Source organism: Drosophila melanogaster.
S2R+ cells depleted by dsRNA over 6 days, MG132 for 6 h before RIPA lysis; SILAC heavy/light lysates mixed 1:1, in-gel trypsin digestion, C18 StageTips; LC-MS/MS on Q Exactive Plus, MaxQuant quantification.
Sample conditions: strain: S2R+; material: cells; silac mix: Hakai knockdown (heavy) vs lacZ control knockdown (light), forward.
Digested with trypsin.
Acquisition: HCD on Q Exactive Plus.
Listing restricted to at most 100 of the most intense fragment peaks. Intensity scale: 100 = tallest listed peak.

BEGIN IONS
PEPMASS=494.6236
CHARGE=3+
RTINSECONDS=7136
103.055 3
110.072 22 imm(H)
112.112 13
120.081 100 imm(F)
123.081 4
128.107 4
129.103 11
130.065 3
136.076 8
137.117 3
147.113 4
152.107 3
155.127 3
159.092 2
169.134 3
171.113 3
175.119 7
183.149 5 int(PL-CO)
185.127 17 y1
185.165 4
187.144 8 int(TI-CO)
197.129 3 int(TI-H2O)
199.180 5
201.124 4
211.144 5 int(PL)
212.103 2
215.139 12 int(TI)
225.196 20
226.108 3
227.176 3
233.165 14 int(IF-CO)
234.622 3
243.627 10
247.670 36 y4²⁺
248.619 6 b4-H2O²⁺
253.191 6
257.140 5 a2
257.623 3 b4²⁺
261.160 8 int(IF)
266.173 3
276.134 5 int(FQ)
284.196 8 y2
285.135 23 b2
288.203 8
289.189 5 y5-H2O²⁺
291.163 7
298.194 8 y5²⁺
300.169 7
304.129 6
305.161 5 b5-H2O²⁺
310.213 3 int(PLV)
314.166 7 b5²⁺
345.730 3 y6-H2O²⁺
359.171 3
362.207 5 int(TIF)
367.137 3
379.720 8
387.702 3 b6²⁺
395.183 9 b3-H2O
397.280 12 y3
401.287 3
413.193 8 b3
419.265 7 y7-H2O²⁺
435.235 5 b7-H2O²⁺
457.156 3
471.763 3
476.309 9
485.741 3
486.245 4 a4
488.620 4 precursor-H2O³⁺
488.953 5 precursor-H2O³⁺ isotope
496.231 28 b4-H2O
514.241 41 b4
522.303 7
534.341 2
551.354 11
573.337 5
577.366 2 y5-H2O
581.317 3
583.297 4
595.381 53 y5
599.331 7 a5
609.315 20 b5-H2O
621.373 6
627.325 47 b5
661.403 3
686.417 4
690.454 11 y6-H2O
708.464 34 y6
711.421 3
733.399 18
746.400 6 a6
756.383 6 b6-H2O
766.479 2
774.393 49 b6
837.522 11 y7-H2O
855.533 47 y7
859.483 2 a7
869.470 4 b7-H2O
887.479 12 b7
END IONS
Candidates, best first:
#1 HFQTIFLTPLVR[+10.0083], probability 99%
Elemental formula: C65[13C]6H110N14[15N]4O16
Monoisotopic mass: 1480.8430 Da
Bonds covered: 10 of 11
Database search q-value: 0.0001
From protein: Guanine nucleotide-binding protein-like 1 (Ns4, Q9VIJ9)
Protein's organism: Drosophila melanogaster
Precursor neutral mass: 1480.849 Da
Order taken from the database: H1-F2